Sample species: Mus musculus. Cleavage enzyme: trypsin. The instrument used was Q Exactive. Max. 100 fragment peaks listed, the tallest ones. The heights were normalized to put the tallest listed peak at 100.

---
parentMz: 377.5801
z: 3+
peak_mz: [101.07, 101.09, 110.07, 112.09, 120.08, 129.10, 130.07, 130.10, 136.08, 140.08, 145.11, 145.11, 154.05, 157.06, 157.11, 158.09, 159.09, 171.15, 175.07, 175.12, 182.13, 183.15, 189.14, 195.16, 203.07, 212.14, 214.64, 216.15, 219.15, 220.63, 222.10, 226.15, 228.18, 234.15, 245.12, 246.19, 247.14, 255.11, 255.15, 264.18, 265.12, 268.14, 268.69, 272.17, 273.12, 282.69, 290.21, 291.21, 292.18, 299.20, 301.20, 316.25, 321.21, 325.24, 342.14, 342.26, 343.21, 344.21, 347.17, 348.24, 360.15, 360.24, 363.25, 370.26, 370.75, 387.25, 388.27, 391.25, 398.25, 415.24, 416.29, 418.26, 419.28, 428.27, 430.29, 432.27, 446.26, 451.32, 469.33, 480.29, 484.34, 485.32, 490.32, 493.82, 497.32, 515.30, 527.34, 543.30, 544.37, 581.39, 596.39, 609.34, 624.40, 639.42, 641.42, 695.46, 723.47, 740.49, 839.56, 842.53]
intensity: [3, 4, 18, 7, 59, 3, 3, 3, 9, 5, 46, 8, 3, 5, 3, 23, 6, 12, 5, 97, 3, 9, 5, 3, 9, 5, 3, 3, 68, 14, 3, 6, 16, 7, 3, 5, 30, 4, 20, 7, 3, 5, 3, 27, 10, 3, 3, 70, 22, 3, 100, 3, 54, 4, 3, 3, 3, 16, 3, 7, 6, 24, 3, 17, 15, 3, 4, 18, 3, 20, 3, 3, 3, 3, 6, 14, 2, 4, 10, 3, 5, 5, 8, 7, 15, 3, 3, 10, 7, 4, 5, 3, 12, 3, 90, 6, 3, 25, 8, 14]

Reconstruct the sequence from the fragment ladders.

The precursor at m/z 377.5801, charge 3+, has a neutral mass of 1129.718 Da.

Here is the y series, read from the C-terminus and starting from water plus a proton (19.018):
y1 175.12: +156.10 = R
y2 272.17: +97.05 = P
y3 544.37: +272.20 = K(+144.10)
y4 641.42: +97.05 = P
y5 740.49: +99.07 = V
y6 839.56: +99.07 = V
From: last y ion; to: whole peptide (MH+); difference: 291.17 = F with the terminal +144.10

b series, reading in from the N-terminus, initial value a proton (1.007):
b1 292.18: +291.17 = F with the terminal +144.10
b2 391.25: +99.07 = V
b3 490.32: +99.07 = V

Record: peptide (itraq4)-FVVPK(itraq4)PR, matched; mass 1129.722 Da, calculated.

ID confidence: almost certain
Peak assignments: 175.12 y1; 272.17 y2; 544.37 y3; 641.42 y4; 321.21 y4++; 740.49 y5; 370.75 y5++; 839.56 y6; 292.18 b1; 391.25 b2; 490.32 b3; 430.29 b5++; 157.11 y1-H2O; 158.09 y1-NH3; 255.15 y2-NH3; 527.34 y3-NH3; 624.40 y4-NH3; 723.47 y5-NH3; 264.18 a1; 363.25 a2; 342.26 int PK(itraq4)-CO; 370.26 int PK(itraq4); 469.33 int VPK(itraq4); 112.09 R-NH3 immonium; 120.08 F immonium; 145.11 tag ion